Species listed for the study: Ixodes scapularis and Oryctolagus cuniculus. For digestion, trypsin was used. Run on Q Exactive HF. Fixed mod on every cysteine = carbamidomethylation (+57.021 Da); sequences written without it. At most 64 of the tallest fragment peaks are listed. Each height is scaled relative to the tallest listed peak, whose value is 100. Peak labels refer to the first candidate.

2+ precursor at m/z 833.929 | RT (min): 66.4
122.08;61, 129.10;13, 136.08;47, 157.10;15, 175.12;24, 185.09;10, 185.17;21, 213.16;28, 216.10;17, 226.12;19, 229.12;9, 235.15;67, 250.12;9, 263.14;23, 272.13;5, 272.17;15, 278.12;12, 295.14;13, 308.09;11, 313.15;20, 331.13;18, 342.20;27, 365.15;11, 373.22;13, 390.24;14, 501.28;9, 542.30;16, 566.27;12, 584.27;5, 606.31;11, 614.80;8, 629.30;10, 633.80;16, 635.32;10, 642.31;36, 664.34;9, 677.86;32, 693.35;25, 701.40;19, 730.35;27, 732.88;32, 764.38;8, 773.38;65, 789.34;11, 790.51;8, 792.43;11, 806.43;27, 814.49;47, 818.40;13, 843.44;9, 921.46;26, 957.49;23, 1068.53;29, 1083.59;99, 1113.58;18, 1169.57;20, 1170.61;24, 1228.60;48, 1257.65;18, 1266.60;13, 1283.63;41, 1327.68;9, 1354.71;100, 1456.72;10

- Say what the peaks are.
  {"1354.71": "y13", "1083.59": "y10", "814.49": "y7", "732.88": "y14-H2O 2+", "677.86": "y13 2+", "175.12": "y1", "1170.61": "y11", "313.15": "b3", "701.40": "y6", "1257.65": "y12", "542.30": "y10 2+", "157.10": "a2", "272.17": "y2", "295.14": "b3-H2O", "373.22": "y3", "566.27": "b6-H2O", "185.09": "b2", "501.28": "y4", "272.13": "internal PSS", "584.27": "b6"}

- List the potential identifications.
  SPQPSSPGDLSLQTPR
Estimated confidence: 0.99
Not ruled out: none found

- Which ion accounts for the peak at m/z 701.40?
  Ion y6 is the peak at m/z 701.40: the last 6 residues (SLQTPR), charge 1+.

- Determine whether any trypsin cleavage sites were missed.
  It has none.

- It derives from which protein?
  Microtubule-associated protein Jupiter (A0A4D5RPV7, Ixodes scapularis), residues 86 to 101; the same sequence is also encoded elsewhere (other genes: 1).

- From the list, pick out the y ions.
  y1, y2, y3, y4, y6, y7, y10, y11, y12 and y13.